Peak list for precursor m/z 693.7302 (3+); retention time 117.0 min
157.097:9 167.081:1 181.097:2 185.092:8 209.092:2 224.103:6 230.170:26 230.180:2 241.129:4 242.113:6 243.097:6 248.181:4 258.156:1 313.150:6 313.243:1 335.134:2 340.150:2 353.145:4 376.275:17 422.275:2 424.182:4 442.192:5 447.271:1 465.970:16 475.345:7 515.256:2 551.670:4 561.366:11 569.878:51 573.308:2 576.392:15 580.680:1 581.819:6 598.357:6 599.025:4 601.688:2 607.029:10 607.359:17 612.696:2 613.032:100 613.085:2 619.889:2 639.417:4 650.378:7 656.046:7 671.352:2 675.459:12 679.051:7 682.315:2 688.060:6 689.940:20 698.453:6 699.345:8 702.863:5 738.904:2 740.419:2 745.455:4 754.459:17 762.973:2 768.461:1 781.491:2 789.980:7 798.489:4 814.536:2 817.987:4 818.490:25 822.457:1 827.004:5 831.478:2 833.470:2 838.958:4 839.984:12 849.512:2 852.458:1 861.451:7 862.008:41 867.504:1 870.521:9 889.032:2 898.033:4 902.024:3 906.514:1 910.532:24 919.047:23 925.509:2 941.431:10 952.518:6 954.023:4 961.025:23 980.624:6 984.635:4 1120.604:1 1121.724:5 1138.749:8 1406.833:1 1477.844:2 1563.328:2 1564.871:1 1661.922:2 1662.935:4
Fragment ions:
157.097 → PS-CO internal
167.081 → PS-H2O internal
185.092 → PS internal
224.103 → PSG-H2O internal
230.170 → whole tag
242.113 → PSG internal
243.097 → b2
258.156 → TR internal
313.150 → PSGA internal
340.150 → b3
376.275 → y1
442.192 → PSGAE internal
475.345 → y2
561.366 → y8-NH3++
569.878 → y8++
576.392 → y3
580.680 → y14+++
613.032 → y15+++
639.417 → y9-NH3++
656.046 → y16+++
675.459 → y4
688.060 → precursor-NH3+++
689.940 → y10-NH3++
698.453 → y10++
702.863 → b13++
754.459 → y11-NH3++
762.973 → y11++
789.980 → y12-NH3++
798.489 → y12++
814.536 → y5-NH3
818.490 → y13-NH3++
827.004 → y13++
852.458 → b16++
862.008 → y14-NH3++
870.521 → y14++
910.532 → y15-NH3++
919.047 → y15++
941.431 → b9
1121.724 → y8-NH3
1138.749 → y8
Assignment: [Acetyl]-AEPSGAETRPPIRVTVK[TMT6plex]
How sure: 99%
Alternatives: none close
Modifications: acetylation on the N-terminus and a TMT 6/10/11-plex tag on K17 | Calculated monoisotopic mass: 2078.1687 Da | Backbone bonds with an ion: 12 of 16 | Source protein: Ubiquilin-4 (UBQLN4, Q9NRR5) | Taxon: Homo sapiens | Precursor neutral mass: 2078.169 Da | Stretches of unproven order: T8-R9, P10-R13

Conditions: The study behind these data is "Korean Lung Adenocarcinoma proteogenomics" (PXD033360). Taxonomy: Homo sapiens. Conditions of this sample: material: lung tissue; clinical group: never-smoker lung adenocarcinoma without EGFR or ALK alteration; extract: tryptic peptides, high-pH reversed-phase fraction, global proteome; fraction: 11. For digestion, trypsin was used. Spectra were recorded on Q Exactive using HCD fragmentation.